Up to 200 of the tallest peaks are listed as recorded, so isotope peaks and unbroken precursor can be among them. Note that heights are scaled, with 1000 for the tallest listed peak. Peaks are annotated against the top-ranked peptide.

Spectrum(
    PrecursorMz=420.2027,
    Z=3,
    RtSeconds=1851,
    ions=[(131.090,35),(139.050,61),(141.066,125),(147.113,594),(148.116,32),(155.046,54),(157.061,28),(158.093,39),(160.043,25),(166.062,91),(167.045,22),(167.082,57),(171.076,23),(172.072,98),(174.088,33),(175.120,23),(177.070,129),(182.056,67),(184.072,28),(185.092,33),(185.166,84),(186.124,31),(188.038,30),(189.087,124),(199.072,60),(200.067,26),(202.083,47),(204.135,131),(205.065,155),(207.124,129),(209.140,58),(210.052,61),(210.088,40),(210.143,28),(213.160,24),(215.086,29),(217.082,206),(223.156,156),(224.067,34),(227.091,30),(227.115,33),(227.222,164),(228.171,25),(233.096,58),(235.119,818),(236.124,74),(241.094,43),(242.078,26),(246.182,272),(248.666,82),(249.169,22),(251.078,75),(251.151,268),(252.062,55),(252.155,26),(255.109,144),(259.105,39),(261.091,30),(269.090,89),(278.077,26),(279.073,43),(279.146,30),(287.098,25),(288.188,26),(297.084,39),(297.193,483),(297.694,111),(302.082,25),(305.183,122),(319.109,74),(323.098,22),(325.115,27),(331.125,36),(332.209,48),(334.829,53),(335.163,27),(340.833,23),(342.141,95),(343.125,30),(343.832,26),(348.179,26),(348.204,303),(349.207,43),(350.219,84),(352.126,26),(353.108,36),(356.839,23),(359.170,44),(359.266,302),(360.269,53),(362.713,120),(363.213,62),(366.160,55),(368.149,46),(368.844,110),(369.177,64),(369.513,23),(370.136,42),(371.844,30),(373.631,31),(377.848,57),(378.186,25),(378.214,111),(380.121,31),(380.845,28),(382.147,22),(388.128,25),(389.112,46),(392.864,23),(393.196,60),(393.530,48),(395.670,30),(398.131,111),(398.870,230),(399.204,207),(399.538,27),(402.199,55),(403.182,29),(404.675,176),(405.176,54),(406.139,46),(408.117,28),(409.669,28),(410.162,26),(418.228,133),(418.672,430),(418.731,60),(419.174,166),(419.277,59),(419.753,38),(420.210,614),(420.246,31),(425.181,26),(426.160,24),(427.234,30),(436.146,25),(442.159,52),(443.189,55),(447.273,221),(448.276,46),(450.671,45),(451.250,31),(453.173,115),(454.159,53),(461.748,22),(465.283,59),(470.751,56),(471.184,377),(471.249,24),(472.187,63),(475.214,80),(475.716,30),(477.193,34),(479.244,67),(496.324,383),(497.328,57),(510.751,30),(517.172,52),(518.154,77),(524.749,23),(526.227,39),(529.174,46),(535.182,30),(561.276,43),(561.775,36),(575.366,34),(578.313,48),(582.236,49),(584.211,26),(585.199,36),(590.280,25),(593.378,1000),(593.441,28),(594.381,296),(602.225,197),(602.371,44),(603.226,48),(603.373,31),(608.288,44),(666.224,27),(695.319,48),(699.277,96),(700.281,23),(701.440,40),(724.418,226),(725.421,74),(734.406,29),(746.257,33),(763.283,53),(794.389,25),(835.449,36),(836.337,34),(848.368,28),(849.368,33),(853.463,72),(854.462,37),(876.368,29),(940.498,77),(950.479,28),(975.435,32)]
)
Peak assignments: b2-CH4SO 141.07, y1 147.11, y1 isotope 148.12, a2 177.07, b2 205.07, y2-H2O 228.17, int. GNS-H2O 241.09, y2 246.18, y4 2+ 248.67, y4 2+ isotope 249.17, b3-CH4SO 255.11, int. GNS 259.11, y5 2+ 297.19, y5 2+ isotope 297.69, b3-NH3 302.08, b3 319.11, int. NSE 331.13, b4-CH4SO 342.14, int. PHI 348.20, int. PHI isotope 349.21, int. HIV 350.22, y3 359.27, y3 isotope 360.27, y6 2+ 362.71, y6 2+ isotope 363.21, int. MPH 366.16, b4-H2O 388.13, b4-NH3 389.11, parent-CH4SO 3+ 398.87, parent-CH4SO 3+ isotope 399.20, parent-CH4SO 3+ 2nd isotope 399.54, b4 406.14, y7-H2O 2+ 418.23, y7-H2O 2+ isotope 418.73, y7 2+ 427.23, b8-NH3 2+ 442.16, int. PHIV 447.27, int. PHIV isotope 448.28, b8 2+ 450.67, y8-H2O 2+ 461.75, y8 2+ 470.75, b5-CH4SO 471.18, y8 2+ isotope 471.25, b5-CH4SO isotope 472.19, int. MPHI 479.24, y4 496.32, y4 isotope 497.33, b5-H2O 517.17, b5-NH3 518.15, b5 535.18, y5 593.38, y5 isotope 594.38, b6-CH4SO 602.23, b6-CH4SO isotope 603.23, b6 666.22, b7-CH4SO 699.28, b7-CH4SO isotope 700.28, y6 724.42, y6 isotope 725.42, b7-NH3 746.26, b7 763.28, y7-H2O 835.45, b8-CH4SO 836.34, y7 853.46, y7 isotope 854.46, y8 940.50
Rank 1: M(+15.99)GNSEMPHIVK
How sure: firm, 99%
Next best: -
Mods: oxidation on M1
Monoisotopic mass: 1257.5846 Da
Error: +1.3 ppm
Matched intensity: 49%
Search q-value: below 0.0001
Neutral mass: 1257.586 Da
Stretches of unproven order: M1-G2

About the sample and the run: Material from Danio rerio was analysed. Protease: trypsin. Method used for fragmentation: HCD.